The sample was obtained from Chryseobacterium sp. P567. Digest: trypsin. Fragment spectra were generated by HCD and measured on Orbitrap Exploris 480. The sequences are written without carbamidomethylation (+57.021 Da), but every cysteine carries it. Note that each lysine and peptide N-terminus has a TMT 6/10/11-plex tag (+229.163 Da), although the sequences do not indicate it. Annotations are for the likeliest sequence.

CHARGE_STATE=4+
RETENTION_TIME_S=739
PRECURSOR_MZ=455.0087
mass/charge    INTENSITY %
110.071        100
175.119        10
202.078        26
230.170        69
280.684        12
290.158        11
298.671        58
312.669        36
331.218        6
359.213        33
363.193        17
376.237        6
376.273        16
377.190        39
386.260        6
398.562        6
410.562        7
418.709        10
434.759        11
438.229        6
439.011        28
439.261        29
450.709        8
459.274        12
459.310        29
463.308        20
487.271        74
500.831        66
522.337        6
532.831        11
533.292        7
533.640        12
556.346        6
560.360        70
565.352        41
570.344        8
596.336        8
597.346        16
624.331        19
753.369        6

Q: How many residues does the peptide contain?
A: Residue count: 9.

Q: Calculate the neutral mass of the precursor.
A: 1816.006 Da, obtained as 4 × (m/z − 1.00728).

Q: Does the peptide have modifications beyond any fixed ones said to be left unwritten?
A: Yes, it is modified: oxidation on M5.

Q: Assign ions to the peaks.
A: y1 at 376.273, y2 at 463.308, y3 at 560.360, y3 2+ at 280.684, y4 2+ at 459.310, y5 2+ at 532.831, y6 2+ at 597.346, b1 at 359.213, b2 at 487.271, b3 at 624.331, b3 2+ at 312.669, b4 at 753.369, b4 2+ at 377.190, b5 2+ at 450.709, y5-CH4SO 2+ at 500.831, y6-CH4SO 2+ at 565.352, a1 at 331.218, a2 at 459.274, a3 at 596.336, p-CH4SO 4+ at 439.011, immonium H at 110.071, intact tag at 230.170, p-CH4SO 4+ isotope at 439.261

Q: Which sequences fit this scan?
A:
#1 EQHEM[Oxidation]KPSK (0.99)

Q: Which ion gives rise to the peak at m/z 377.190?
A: m/z 377.190 is labelled b4 2+, which refers to the first 4 residues (EQHE), charge 2+.

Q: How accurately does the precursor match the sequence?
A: The calculated m/z equals 455.0103; accordingly, the error equals -3.5 ppm.

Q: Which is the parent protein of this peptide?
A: Uncharacterized protein (EU348_17630, A0A411DRA6, Chryseobacterium indologenes), residues 28 to 36.